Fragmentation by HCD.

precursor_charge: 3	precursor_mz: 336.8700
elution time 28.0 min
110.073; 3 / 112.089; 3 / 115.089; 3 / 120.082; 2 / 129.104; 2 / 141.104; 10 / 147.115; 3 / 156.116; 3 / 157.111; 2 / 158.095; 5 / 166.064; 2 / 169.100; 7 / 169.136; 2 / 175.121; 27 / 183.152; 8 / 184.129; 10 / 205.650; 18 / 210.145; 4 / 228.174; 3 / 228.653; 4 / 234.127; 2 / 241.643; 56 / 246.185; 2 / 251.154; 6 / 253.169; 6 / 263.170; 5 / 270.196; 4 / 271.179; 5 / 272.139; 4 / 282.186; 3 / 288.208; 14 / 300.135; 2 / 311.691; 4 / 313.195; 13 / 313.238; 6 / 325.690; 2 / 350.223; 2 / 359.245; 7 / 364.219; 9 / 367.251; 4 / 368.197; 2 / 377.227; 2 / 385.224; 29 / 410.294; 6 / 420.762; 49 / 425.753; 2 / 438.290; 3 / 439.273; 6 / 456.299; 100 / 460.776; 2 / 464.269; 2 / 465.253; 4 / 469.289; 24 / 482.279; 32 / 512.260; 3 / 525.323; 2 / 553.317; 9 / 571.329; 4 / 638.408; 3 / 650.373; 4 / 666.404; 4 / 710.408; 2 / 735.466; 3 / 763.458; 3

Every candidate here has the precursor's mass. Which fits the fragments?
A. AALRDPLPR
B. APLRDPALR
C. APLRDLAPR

B fits best. Matched b and y ions per candidate: 3 for A, 15 for B and 12 for C.

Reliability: very strong, 99%
Identified fragments: 175.121 y1, 288.208 y2, 359.245 y3, 456.299 y4, 228.653 y4(2+), 571.329 y5, 364.219 y6(2+), 420.762 y7(2+), 469.289 y8(2+), 313.195 y8(3+), 169.100 b2, 282.186 b3, 438.290 b4, 553.317 b5, 650.373 b6, 325.690 b6(2+), 157.111 y1-H2O, 158.095 y1-NH3, 270.196 y2-H2O, 271.179 y2-NH3, 439.273 y4-NH3, 710.408 y6-NH3, 460.776 y8-NH3(2+), 141.104 a2, 410.294 a4, 525.323 a5, 272.139 int. RD, 367.251 int. PLR, 385.224 int. LRD, 482.279 int. PLRD, 112.089 imm R-NH3